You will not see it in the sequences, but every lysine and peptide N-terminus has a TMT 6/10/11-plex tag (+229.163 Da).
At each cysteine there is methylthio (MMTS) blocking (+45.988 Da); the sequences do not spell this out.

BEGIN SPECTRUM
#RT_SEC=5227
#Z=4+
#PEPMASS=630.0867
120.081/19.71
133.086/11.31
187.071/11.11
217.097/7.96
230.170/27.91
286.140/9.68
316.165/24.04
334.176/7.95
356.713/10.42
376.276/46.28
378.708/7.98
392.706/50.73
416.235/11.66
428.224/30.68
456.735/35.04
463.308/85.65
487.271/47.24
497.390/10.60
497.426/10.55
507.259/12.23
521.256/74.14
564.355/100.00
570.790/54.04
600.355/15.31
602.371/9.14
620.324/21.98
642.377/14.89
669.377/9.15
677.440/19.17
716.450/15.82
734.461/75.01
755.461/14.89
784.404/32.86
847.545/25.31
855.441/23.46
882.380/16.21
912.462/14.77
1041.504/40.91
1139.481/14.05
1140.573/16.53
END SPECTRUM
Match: DAALS(+79.97)DAGEVVFSVLGLTSK - 0.99
Modified residues: phosphorylation on S5 | Chemical formula: C103[13C]8H184N23[15N]2O38P | Calculated monoisotopic mass: 2516.3181 Da | Error: -0.2 ppm | Matched intensity: 65% | Species: Mus musculus | Observed mass: 2516.318 Da | Residues whose order the peaks leave open: D1-A2, S5-D6, A7-E9, V10-V14
Ion assignments:
ion	m/z
imm. F	120.081
int DA	187.071
tag ion	230.170
int GEV	286.140
int VFS-H2O	316.165
int VFS	334.176
y1+	376.276
b2+	416.235
y2+	463.308
b3+	487.271
y3+	564.355
b4+	600.355
b5-H3PO4+	669.377
y4+	677.440
y5-H2O+	716.450
y5+	734.461
b6-H3PO4+	784.404
y6+	847.545
b7-H3PO4+	855.441
b6+	882.380
b8-H3PO4+	912.462
b9-H3PO4+	1041.504
b9+	1139.481
b10-H3PO4+	1140.573

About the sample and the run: The sample is from Mus musculus. The sample: strain: C57BL/6J; material: quadriceps muscle; extract: TiO2 phosphopeptide enrichment (acetyl-lysine flow-through); sex: male; mixed groups: young, aged, aged + Corylin, pooled reference. Proteins were subjected to digestion with trypsin. Mass spectrometer: Orbitrap Fusion Lumos.